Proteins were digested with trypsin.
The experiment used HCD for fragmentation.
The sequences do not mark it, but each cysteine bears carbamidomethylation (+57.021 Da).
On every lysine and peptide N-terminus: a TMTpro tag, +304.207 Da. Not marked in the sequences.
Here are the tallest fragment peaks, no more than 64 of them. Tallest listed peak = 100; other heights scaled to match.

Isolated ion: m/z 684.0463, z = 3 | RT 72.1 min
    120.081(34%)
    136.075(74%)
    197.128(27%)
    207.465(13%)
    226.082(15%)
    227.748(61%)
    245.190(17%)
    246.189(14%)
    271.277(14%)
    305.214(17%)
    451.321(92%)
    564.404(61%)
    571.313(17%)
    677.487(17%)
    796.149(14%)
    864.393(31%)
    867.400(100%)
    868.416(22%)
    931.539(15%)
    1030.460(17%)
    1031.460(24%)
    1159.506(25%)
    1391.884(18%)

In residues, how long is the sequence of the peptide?
Number of residues: 13.

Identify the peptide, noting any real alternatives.
SDTSGDYEITLLK
Probability correct: 99%

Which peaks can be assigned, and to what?
- Y immonium, 136.075
- intact tag, 305.214
- y1, 451.321
- y2, 564.404
- y3, 677.487
- b6, 867.400
- b7, 1030.460
- b8, 1159.506